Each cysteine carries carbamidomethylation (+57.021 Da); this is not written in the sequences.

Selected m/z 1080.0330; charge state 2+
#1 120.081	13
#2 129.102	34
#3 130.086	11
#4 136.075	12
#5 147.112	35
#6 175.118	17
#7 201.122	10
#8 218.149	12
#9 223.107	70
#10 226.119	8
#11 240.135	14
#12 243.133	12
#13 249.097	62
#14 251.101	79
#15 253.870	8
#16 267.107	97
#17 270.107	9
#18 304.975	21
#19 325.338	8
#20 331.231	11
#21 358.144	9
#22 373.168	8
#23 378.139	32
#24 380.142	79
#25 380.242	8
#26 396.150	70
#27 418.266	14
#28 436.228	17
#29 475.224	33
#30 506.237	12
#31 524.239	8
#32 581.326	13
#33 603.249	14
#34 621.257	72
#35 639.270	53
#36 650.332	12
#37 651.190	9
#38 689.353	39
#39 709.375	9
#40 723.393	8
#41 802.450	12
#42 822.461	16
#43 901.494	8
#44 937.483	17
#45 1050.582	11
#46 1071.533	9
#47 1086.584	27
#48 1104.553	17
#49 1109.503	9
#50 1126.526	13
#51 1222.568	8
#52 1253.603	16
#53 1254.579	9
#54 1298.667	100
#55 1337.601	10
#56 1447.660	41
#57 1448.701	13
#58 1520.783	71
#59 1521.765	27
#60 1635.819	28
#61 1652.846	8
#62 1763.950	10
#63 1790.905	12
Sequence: EHEKDPEMLIDLQYSLAK - very high
Mods: none | Molecular formula: C95H151N23O32S | Intensity explained: 59% | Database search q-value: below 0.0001 | Protein's organism: Mus musculus
Annotated peaks:
129.102 y1-H2O
130.086 y1-NH3
136.075 Imm-Y
147.112 y1
201.122 y2-NH3
218.149 y2
223.107 YS-CO internal
249.097 b2-H2O
251.101 YS internal
267.107 b2
331.231 y3
358.144 PEM internal
373.168 EKD internal
378.139 b3-H2O
396.150 b3
418.266 y4
506.237 b4-H2O
524.239 b4
581.326 y5
621.257 b5-H2O
639.270 b5
709.375 y6
822.461 y7
937.483 y8
1050.582 y9
1071.533 precursor-NH3++
1109.503 b9
1222.568 b10
1337.601 b11
1520.783 y13
1635.819 y14

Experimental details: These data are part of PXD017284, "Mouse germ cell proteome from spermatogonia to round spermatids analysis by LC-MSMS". organism=Mus musculus. Conditions of this sample: material: male germ cells; fraction: fraction 1. Protease used: trypsin. The measurements used Q Exactive HF as the mass spectrometer and HCD for fragmentation.